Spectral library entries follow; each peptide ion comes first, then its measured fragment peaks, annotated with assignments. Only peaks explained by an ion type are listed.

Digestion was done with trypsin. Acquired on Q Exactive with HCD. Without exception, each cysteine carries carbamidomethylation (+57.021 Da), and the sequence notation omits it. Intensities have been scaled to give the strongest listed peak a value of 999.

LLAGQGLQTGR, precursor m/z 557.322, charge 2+
{112.087, 29} imm(R-NH3)
{129.066, 57} internal-AG
{157.133, 50} internal-LA-CO
{158.092, 31} y1-NH3
{175.119, 193} y1
{185.128, 48} internal-LA
{186.087, 43} internal-GQ
{199.180, 798} a2
{227.175, 450} b2
{232.140, 55} y2
{242.149, 34} internal-LQ
{257.124, 53} internal-AGQ
{298.212, 37} b3
{299.170, 30} internal-QGL
{333.187, 97} y3
{370.208, 28} internal-LAGQ
{444.215, 39} y4-NH3
{461.247, 134} y4
{574.330, 60} y5
{631.351, 433} y6
{742.384, 46} y7-NH3
{759.410, 91} y7
{799.409, 44} y8-NH3
{816.430, 406} y8
{870.439, 57} y9-NH3
{887.468, 999} y9
{1000.557, 58} y10
ID confidence: 99%

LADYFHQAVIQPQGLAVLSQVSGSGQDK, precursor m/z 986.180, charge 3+
{110.071, 93} imm(H)
{120.081, 101} imm(F)
{129.102, 97} y1-H2O
{136.076, 102} imm(Y)
{147.113, 106} y1
{171.113, 91} internal-AV
{185.129, 155} b2
{226.118, 724} internal-QP
{242.149, 190} internal-IQ
{262.140, 215} y2
{283.139, 587} internal-PQG
{284.196, 97} internal-AVI
{300.160, 99} b3
{354.177, 123} internal-QPQ
{396.223, 294} internal-PQGL
{447.217, 268} y4
{467.261, 317} internal-IQPQ
{523.260, 119} b9++
{534.249, 183} y5
{566.329, 174} internal-PQGLAV
{591.273, 501} y6
{678.303, 940} y7
{719.352, 112} a6
{747.347, 204} b6
{776.381, 89} b14-NH3++
{777.376, 577} y8
{784.892, 288} b14++
{835.926, 267} y17++
{875.401, 290} b7
{876.950, 128} b16++
{888.406, 164} y9-NH3
{905.429, 180} y9
{946.442, 465} b8
{974.457, 92} y10-H2O
{975.447, 105} y10-NH3
{992.458, 978} y10
{1045.507, 811} b9
{1087.531, 112} y11-H2O
{1088.516, 89} y11-NH3
{1105.549, 788} y11
{1158.591, 673} b10
{1204.620, 332} y12
{1275.655, 388} y13
{1286.653, 999} b11
{1445.760, 130} y15
{1670.860, 117} y17
ID confidence: 99%

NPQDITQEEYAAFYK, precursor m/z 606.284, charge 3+
{120.081, 182} imm(F)
{129.102, 174} y1-H2O
{130.086, 112} y1-NH3
{136.075, 999} imm(Y)
{147.113, 245} y1
{195.076, 99} b2-NH3
{212.103, 97} b2
{226.118, 104} internal-PQ
{230.112, 93} internal-TQ
{231.096, 49} internal-EE-CO
{235.108, 119} internal-YA
{241.081, 246} internal-EE-H2O
{258.108, 71} internal-QE
{259.093, 113} internal-EE
{290.149, 140} internal-AAF
{292.164, 65} y2-H2O
{306.144, 166} internal-YAA
{310.175, 490} y2
{323.132, 48} b3-NH3
{340.160, 94} b3
{341.145, 255} internal-PQD
{437.174, 52} b4-H2O
{438.164, 110} b4-NH3
{453.210, 60} internal-YAAF
{454.227, 157} internal-PQDI
{455.187, 468} b4
{457.246, 306} y3
{528.281, 369} y4
{540.274, 85} a5
{551.243, 163} b5-NH3
{568.272, 345} b5
{599.320, 377} y5
{651.305, 167} b6-H2O
{669.316, 149} b6
{762.379, 424} y6
{797.384, 79} b7
{891.424, 188} y7
{926.409, 90} b8
{1002.456, 52} y8-H2O
{1020.461, 139} y8
{1055.469, 62} b9
ID confidence: 99%

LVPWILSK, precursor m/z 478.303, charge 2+
{129.102, 107} y1-H2O
{130.086, 142} y1-NH3
{147.113, 151} y1
{185.164, 999} a2
{213.160, 170} b2
{234.144, 232} y2
{256.144, 243} internal-PW-CO
{284.139, 767} internal-PW
{300.169, 96} internal-WI
{347.228, 202} y3
{372.226, 494} y6++
{397.221, 410} internal-PWI
{460.313, 297} y4
{510.303, 125} internal-PWIL
{646.389, 290} y5
{743.446, 370} y6
ID confidence: 99%

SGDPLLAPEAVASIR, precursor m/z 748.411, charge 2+
{175.119, 115} y1
{183.149, 212} internal-PL-CO
{211.144, 305} internal-PL
{260.087, 70} b3
{282.180, 32} internal-LAP
{324.227, 175} internal-PLL
{326.170, 34} internal-DPL
{357.139, 79} b4
{369.175, 45} internal-APEA
{395.266, 71} internal-PLLA
{421.738, 33} y8++
{442.231, 39} a5
{470.223, 127} b5
{545.336, 61} y5
{583.308, 138} b6
{616.380, 77} y6
{654.343, 118} b7
{842.471, 999} y8
{913.508, 640} y9
{1026.592, 274} y10
{1139.666, 51} y11
ID confidence: 99%

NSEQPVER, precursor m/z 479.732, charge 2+
{112.087, 42} imm(R-NH3)
{158.092, 33} y1-NH3
{169.133, 57} internal-PV-CO
{174.087, 217} a2
{175.119, 319} y1
{184.071, 44} b2-H2O
{185.055, 72} b2-NH3
{189.086, 63} internal-SE-CO
{197.128, 42} internal-PV
{199.071, 35} internal-SE-H2O
{202.082, 257} b2
{217.081, 68} internal-SE
{240.097, 72} internal-EQ-H2O
{250.644, 73} y4++
{258.109, 58} internal-EQ
{287.134, 32} y2-NH3
{304.160, 89} y2
{305.669, 56} y5-H2O++
{313.114, 90} b3-H2O
{314.095, 67} b3-NH3
{326.170, 29} internal-PVE
{331.124, 141} b3
{403.230, 52} y3
{482.271, 30} y4-H2O
{483.259, 78} y4-NH3
{500.282, 999} y4
{610.330, 79} y5-H2O
{611.316, 184} y5-NH3
{628.340, 291} y5
{739.375, 58} y6-H2O
{757.383, 293} y6
{844.413, 78} y7
ID confidence: 99%